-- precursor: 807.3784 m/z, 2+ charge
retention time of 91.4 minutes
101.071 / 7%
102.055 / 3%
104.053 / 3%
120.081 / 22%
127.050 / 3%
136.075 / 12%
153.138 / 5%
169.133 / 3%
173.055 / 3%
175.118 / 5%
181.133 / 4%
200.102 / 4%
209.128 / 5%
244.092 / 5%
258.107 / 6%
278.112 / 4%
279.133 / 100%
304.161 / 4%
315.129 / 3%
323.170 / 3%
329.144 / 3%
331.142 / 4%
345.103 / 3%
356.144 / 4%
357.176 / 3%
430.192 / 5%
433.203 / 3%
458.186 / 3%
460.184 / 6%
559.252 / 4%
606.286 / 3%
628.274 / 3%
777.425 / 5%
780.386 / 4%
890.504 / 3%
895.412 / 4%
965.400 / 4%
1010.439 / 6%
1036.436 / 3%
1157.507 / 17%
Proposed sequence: MAQEVYNEAISVPY [0.85]
Share of listed intensity explained: 59%
Cleavage: one end was not made by the enzyme
Residues the ladder does not order: M1-Q3, Y6-E8, I10-V12, P13-Y14
Assigned peaks:
ion	m/z
y2	279.133
b3	331.142
b4	460.184
b5	559.252
b8	965.400
b9	1036.436
AQ internal	200.102
NE internal	244.092
QE internal	258.107
YN internal	278.112
NEA internal	315.129
AQE internal	329.144
QEV internal	357.176
imm Q	101.071
imm E	102.055
imm M	104.053
imm Y	136.075

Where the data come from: Sampled organism(s): Brugia malayi. Recorded for this sample: material: microfilariae; time: microfilariae; treatment: PNGase F deglycosylation in 18O water; extract: total tryptic peptides (no enrichment). The digest was prepared with trypsin. Acquisition: HCD on Q Exactive.